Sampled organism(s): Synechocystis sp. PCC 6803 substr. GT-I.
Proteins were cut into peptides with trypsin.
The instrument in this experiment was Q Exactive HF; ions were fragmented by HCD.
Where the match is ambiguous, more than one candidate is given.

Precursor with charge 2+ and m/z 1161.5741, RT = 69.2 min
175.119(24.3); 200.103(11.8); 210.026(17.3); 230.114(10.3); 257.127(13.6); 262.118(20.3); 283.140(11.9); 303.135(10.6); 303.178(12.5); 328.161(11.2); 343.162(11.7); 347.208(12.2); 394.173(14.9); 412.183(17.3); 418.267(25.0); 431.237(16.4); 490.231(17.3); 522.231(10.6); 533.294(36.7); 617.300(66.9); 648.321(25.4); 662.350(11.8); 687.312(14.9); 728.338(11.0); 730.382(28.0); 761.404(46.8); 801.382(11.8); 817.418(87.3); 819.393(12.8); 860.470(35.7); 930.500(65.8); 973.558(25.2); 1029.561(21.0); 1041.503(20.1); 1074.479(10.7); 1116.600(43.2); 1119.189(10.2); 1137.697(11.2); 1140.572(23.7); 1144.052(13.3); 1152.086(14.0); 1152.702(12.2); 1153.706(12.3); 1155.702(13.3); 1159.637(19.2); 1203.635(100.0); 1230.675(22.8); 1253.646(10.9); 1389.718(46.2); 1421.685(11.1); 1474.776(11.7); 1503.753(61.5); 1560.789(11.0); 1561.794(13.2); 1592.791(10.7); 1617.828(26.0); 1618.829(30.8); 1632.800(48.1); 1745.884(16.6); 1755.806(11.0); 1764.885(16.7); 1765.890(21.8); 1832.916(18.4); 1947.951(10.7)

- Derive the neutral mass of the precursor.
  The calculation (m/z − 1.00728) × 2 returns 2321.134 Da.

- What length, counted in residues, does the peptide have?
  Its length is 21 residues.

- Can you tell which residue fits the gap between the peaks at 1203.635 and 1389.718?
  That is a gap of 186.083, so it matches tryptophan (W) (residue mass 186.079).

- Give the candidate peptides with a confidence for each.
  FGGLDSLENWSSVLSLGEQQR
Confidence in the match: very strong, 99%
Not ruled out: none

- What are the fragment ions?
  175.119 is y1, 303.178 is y2, 431.237 is y3, 617.300 is y5, 730.382 is y6, 817.418 is y7, 930.500 is y8, 1029.561 is y9, 1116.600 is y10, 1203.635 is y11, 1389.718 is y12, 1503.753 is y13, 1632.800 is y14, 1745.884 is y15, 1832.916 is y16, 1947.951 is y17, 262.118 is b3, 490.231 is b5, 819.393 is b8, 801.382 is b8-H2O, 257.127 is int(QQ), 343.162 is int(GGLD)

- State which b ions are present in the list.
  b3, b5 and b8.

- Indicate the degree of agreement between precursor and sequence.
  Computed m/z 1161.5717, giving +2.1 ppm error.

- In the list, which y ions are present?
  y1, y2, y3, y5, y6, y7, y8, y9, y10, y11, y12, y13, y14, y15, y16 and y17.